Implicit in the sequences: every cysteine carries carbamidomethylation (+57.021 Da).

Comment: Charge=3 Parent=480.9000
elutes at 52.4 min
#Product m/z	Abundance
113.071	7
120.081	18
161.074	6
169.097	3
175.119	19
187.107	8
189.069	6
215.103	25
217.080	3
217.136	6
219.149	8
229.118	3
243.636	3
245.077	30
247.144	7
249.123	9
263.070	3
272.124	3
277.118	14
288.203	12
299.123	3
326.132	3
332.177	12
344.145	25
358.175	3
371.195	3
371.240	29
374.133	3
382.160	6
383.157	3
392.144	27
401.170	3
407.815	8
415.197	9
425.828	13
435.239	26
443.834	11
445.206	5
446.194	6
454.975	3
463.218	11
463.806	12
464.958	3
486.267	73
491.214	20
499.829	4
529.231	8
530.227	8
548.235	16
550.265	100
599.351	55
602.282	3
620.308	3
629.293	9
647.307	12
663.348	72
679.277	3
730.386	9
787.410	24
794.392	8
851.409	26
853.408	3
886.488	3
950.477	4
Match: VDEFVGMLDM[+15.9949]LR
Reliability: 0.99
Modifications: oxidation on M10
Formula: C62H101N15O20S2
Theoretical neutral mass: 1439.6789 Da
Error: -0.5 ppm
Cleavages seen: 10 of 11
From protein: Biogenesis of lysosome-related organelles complex 1 subunit 4 (BLOC1S4, Q9NUP1)
Position in protein: 96-107
Protein's organism: Homo sapiens
Assigned peaks:
* 175.119 = y(1)
* 288.203 = y(2)
* 435.239 = y(3)
* 550.265 = y(4)
* 663.348 = y(5)
* 332.177 = y(5)++
* 794.392 = y(6)
* 851.409 = y(7)
* 950.477 = y(8)
* 215.103 = b(2)
* 344.145 = b(3)
* 491.214 = b(4)
* 647.307 = b(6)
* 371.240 = y(3)-CH4SO
* 486.267 = y(4)-CH4SO
* 599.351 = y(5)-CH4SO
* 787.410 = y(7)-CH4SO
* 326.132 = b(3)-H2O
* 629.293 = b(6)-H2O
* 187.107 = a(2)
* 463.218 = a(4)
* 161.074 = GM-CO internal
* 189.069 = GM internal
* 217.080 = DE-CO internal
* 219.149 = FV-CO internal
* 229.118 = LD internal
* 245.077 = DE internal
* 247.144 = FV internal
* 249.123 = EF-CO internal
* 263.070 = DM[+15.9949] internal
* 277.118 = EF internal
* 374.133 = DEF-H2O internal
* 392.144 = DEF internal
* 120.081 = imm F

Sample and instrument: The sample was obtained from Homo sapiens. Peptides were generated by digestion with trypsin. Fragment ions were generated by HCD.